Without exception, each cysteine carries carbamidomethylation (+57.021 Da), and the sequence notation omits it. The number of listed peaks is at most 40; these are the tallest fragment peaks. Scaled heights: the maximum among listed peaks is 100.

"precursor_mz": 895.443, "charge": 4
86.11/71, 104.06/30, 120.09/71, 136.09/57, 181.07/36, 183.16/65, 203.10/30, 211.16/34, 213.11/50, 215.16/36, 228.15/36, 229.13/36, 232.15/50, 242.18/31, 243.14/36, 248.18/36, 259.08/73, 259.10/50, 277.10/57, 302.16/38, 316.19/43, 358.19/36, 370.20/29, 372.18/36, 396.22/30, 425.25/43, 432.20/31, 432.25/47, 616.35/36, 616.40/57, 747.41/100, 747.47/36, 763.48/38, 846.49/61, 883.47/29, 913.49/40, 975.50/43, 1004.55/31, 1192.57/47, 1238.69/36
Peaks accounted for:
232.15: y2
432.25: y4
616.40: y6
747.41: y7
846.49: y8
975.50: y9
1192.57: y11
259.08: b2-H2O
First choice: EM(+15.99)LPIVDKPLIQYAVEEAMEAGCEVMAIVTGR - 35%; or EMLPIVDKPLIQYAVEEAM(+15.99)EAGCEVMAIVTGR - 25%
Too few site-determining ions to place the modification firmly.
Neutral mass: 3577.743 Da

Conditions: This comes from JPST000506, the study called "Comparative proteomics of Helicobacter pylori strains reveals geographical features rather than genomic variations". The sample: organism: Helicobacter pylori. Cleavage enzyme: trypsin.